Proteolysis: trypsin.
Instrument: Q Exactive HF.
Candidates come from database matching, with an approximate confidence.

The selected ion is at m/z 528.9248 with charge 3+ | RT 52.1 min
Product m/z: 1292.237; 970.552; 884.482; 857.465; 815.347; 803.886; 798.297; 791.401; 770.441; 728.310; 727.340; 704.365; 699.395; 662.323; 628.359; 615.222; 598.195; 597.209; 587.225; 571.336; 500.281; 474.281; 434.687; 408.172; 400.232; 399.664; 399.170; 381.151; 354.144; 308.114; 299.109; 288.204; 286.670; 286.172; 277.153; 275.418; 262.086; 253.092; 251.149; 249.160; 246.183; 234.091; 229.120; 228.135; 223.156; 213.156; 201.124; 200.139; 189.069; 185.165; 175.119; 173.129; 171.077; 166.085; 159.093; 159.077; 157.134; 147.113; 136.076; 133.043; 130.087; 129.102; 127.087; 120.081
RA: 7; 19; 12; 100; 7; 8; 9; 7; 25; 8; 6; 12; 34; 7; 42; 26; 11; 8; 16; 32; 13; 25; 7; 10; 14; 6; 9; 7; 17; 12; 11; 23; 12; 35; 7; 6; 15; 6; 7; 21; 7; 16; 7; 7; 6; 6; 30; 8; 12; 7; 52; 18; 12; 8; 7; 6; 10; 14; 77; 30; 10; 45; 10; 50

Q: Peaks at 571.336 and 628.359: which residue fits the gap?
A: Measured gap 57.023 versus residue mass 57.021: a match to glycine (G).

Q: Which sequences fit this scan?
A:
1. C[Carbamidomethyl]TTDHISAAGPWLR (99%)

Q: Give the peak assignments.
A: 857.465 [y8], 175.119 [y1], 628.359 [y5], 286.172 [y4 2+], 699.395 [y6], 571.336 [y4], 133.043 [a1], 201.124 [internal-IS], 615.222 [b5], 474.281 [y3], 770.441 [y7], 288.204 [y2], 970.552 [y9], 173.129 [internal-IS-CO], 354.144 [internal-TDH], 234.091 [a2], 587.225 [a5], 262.086 [b2], 704.365 [y13-NH3 2+], 308.114 [b5 2+], 299.109 [b5-H2O 2+], 408.172 [b7 2+], 399.170 [b7-H2O 2+], 728.310 [b6], 597.209 [b5-H2O], 815.347 [b7], 251.149 [internal-HI], 159.093 [imm. W], 434.687 [b8-H2O 2+], 223.156 [internal-HI-CO], 159.077 [internal-SA], 253.092 [internal-DH]

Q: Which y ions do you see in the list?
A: y1, y2, y3, y4, y5, y6, y7, y8 and y9.

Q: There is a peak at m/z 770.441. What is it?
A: At m/z 770.441: y7, corresponding to the last 7 residues (AAGPWLR), charge 1+.

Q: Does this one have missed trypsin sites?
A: Count: 0.

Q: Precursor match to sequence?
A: By calculation the m/z is 528.9244, which means an error of +0.7 ppm.